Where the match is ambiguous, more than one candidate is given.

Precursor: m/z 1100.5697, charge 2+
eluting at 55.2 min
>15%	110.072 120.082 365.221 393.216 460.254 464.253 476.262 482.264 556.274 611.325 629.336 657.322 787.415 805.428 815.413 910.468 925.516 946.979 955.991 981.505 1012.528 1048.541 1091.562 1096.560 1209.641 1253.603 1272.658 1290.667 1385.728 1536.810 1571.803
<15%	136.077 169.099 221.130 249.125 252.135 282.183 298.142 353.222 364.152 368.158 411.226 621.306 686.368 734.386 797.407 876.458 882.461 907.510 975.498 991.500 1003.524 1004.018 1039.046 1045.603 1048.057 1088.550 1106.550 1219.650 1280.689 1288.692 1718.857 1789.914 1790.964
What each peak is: imm. H 110.072, imm. F 120.082, internal PA 169.099, internal PAL 282.183, b3 298.142, internal PALA 353.222, internal THE 368.158, b4-H2O 393.216, b4 411.226, b5-H2O 464.253, internal PGHIA 476.262, b5 482.264, y5 556.274, b6-H2O 611.325, internal PGVTHE 621.306, b6 629.336, y6 657.322, internal PALAFW 686.368, a7 787.415, b7-H2O 797.407, b7 815.413, b17-H2O 2+ 882.461, y9 910.468, b18-H2O 2+ 946.979, b18 2+ 955.991, y10 981.505, b19-H2O 2+ 1003.524, b19-H2O 2+ isotope 1004.018, b19 2+ 1012.528, b20-H2O 2+ 1039.046, b20 2+ 1048.057, b10-H2O 1088.550, precursor-H2O 2+ 1091.562, b10 1106.550, b12-H2O 1272.658, b12 1290.667, y14 1385.728, y15 1571.803, y17 1789.914
Possible identities: {"EPALAFWPGHIAPGVTHELAS": "confident, 99%"}
Mods: none
Formula: C103H150N26O28
Precursor mass error: +6.2 ppm
Backbone bonds with an ion: 13 of 20
Species: Homo sapiens
Measured neutral mass: 2199.125 Da

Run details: Species: Homo sapiens. The fragments were produced by HCD.